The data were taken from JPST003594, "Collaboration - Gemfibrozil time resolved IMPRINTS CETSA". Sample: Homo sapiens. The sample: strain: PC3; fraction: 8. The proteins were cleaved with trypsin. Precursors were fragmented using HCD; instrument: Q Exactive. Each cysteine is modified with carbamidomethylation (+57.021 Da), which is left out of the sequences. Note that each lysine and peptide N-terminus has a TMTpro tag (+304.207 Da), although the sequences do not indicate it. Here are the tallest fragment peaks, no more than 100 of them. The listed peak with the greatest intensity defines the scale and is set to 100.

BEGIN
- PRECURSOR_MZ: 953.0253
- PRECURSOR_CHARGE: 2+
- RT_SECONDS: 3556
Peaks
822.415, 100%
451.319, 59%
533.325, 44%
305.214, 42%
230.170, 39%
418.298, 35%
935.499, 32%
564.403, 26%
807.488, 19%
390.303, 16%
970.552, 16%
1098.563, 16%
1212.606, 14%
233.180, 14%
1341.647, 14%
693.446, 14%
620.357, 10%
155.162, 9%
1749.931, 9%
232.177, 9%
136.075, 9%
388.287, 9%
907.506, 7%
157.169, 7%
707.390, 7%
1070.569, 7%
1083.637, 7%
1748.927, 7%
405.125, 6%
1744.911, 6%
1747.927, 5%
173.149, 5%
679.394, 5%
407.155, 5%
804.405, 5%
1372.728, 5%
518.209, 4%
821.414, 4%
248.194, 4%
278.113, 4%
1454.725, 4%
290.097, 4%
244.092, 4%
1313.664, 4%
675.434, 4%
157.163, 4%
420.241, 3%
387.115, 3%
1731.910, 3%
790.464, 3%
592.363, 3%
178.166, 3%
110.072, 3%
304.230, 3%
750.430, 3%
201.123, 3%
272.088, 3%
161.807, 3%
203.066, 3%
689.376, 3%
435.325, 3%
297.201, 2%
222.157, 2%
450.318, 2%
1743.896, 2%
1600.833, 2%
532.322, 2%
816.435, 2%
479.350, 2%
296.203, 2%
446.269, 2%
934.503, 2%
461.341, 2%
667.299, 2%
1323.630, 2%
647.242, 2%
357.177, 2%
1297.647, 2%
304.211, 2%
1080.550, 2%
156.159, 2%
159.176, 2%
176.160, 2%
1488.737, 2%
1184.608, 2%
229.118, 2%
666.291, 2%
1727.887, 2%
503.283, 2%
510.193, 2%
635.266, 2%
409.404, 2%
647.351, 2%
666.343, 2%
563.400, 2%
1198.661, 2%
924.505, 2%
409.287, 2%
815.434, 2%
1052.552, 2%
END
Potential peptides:
1. LDSSDIYNELK [99%]
Modifications: only the fixed ones
Elemental formula: C72[13C]14H139N15[15N]4O28
Theoretical neutral mass: 1904.0388 Da
Precursor mass error: -1.4 ppm
Explained intensity: 71%
Bonds covered: 10 of 10
From protein: Tripeptidyl-peptidase 2 (TPP2, P29144)
Location: 1036-1046
Taxon: Homo sapiens
Precursor neutral mass: 1904.036 Da
Residues whose order the peaks leave open: none
Peak identities: imm Y = 136.075, DI-CO internal = 201.123, DS internal = 203.066, DI internal = 229.118, NE internal = 244.092, DSS-H2O internal = 272.088, YN internal = 278.113, DSS internal = 290.097, whole tag = 305.214, NEL internal = 357.177, a1 = 390.303, DSSD internal = 405.125, YNE internal = 407.155, b1 = 418.298, y1 = 451.319, b2 = 533.325, y2 = 564.403, a3 = 592.363, b3 = 620.357, y3-H2O = 675.434, a4 = 679.394, b4-H2O = 689.376, y3 = 693.446, b4 = 707.390, y4-NH3 = 790.464, b5-H2O = 804.405, y4 = 807.488, b5 = 822.415, a6 = 907.506, b6 = 935.499, y5 = 970.552, a7 = 1070.569, b7-H2O = 1080.550, y6 = 1083.637, b7 = 1098.563, a8 = 1184.608, y7 = 1198.661, b8 = 1212.606, b9-H2O = 1323.630, b9 = 1341.647, y9 = 1372.728, b10 = 1454.725